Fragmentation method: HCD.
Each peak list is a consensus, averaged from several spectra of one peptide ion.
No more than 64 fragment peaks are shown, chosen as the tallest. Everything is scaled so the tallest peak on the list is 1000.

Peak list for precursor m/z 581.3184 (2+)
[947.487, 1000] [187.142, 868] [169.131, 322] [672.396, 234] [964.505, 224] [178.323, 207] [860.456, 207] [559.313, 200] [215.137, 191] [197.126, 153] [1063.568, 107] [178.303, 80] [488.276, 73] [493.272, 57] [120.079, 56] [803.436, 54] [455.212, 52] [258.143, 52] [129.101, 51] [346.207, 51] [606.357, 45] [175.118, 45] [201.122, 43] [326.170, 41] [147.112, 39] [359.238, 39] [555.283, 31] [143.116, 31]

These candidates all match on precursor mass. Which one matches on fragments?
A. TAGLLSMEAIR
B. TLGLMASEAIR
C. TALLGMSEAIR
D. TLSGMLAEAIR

Answer: D

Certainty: 99%
Fragment annotation:
m/z 175.118: y1
m/z 187.142: a2
m/z 197.126: b2-H2O
m/z 201.122: LS internal
m/z 215.137: b2
m/z 258.143: LSG internal
m/z 359.238: y3
m/z 488.276: y4
m/z 559.313: y5
m/z 672.396: y6
m/z 803.436: y7
m/z 860.456: y8
m/z 947.487: y9